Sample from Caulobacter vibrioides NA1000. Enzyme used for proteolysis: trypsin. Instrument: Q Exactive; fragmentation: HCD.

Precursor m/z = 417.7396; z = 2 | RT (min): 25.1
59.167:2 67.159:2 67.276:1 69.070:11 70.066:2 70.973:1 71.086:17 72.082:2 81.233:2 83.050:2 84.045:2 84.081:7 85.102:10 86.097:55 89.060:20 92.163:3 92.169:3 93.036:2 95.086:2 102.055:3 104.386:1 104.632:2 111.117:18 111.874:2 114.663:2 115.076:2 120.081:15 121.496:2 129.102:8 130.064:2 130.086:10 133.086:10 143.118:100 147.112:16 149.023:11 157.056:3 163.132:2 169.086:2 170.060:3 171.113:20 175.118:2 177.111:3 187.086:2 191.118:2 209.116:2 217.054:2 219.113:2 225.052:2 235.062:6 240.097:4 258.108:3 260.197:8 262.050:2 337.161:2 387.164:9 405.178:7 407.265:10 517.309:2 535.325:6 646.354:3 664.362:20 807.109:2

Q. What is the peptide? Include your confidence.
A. GLEQFLK
Confidence in the match: 99%
Also possible: -

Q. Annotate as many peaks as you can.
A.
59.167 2 ?
67.159 2 ?
67.276 1 ?
69.070 11 ?
70.066 2 ?
70.973 1 ?
71.086 17 ?
72.082 2 ?
81.233 2 ?
83.050 2 ?
84.045 2 immonium E-H2O
84.081 7 immonium K-NH3
85.102 10 ?
86.097 55 immonium L/I
89.060 20 ?
92.163 3 ?
92.169 3 ?
93.036 2 ?
95.086 2 ?
102.055 3 immonium E
104.386 1 ?
104.632 2 ?
111.117 18 ?
111.874 2 ?
114.663 2 ?
115.076 2 ?
120.081 15 immonium F
121.496 2 ?
129.102 8 y1-H2O
130.064 2 ?
130.086 10 y1-NH3
133.086 10 ?
143.118 100 a2
147.112 16 y1
149.023 11 ?
157.056 3 ?
163.132 2 ?
169.086 2 ?
170.060 3 ?
171.113 20 b2
175.118 2 ?
177.111 3 ?
187.086 2 ?
191.118 2 ?
209.116 2 ?
217.054 2 ?
219.113 2 ?
225.052 2 ?
235.062 6 ?
240.097 4 int EQ-H2O
258.108 3 int EQ
260.197 8 y2
262.050 2 ?
337.161 2 ?
387.164 9 int EQF-H2O
405.178 7 int EQF
407.265 10 y3
517.309 2 y4-H2O
535.325 6 y4
646.354 3 y5-H2O
664.362 20 y5
807.109 2 ?

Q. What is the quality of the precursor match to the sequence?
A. Since the calculated m/z is 417.7396, the error works out to -0.1 ppm.